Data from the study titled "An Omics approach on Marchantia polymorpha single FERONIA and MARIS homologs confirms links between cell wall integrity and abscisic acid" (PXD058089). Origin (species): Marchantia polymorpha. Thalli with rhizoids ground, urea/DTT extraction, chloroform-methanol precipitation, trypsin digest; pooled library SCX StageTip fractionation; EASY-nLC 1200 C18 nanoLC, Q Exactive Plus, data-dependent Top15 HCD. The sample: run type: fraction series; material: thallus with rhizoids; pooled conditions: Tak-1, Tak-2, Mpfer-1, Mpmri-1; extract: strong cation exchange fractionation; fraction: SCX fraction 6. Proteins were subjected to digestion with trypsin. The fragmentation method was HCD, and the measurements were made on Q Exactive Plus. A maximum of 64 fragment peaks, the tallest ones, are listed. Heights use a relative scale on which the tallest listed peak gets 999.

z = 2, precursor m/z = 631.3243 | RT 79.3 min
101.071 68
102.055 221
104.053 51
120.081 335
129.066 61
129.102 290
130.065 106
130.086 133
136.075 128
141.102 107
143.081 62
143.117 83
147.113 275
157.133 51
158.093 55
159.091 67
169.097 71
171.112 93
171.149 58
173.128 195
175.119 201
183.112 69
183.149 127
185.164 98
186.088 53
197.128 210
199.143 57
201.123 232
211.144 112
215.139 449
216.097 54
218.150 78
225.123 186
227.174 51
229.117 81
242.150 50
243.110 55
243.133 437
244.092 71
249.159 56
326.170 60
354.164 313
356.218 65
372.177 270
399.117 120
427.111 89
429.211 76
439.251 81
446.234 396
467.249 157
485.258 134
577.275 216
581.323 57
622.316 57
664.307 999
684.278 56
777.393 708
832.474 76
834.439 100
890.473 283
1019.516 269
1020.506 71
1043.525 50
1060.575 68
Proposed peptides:
1. ELELLSMPSSR 99%
Modifications: none
Monoisotopic mass: 1260.6384 Da
Share of listed intensity explained: 61%
From protein: 1,3-beta-glucan synthase (AXG93_1027s1150, A0A176W1N8)
Location: 623-633
Measured neutral mass: 1260.634 Da
Order taken from the database: E1-L2, P8-S10
Peak labels:
102.055: a1
104.053: immonium M
158.093: y1-NH3
173.128: int LS-CO
175.119: y1
183.112: int LS-H2O
201.123: int LS
215.139: a2
225.123: b2-H2O
227.174: int LL
243.133: b2
354.164: b3-H2O
356.218: int LEL
372.177: b3
429.211: y4-NH3
446.234: y4
467.249: b4-H2O
485.258: b4
577.275: y5
622.316: prec-H2O 2+
664.307: y6
777.393: y7
890.473: y8
1019.516: y9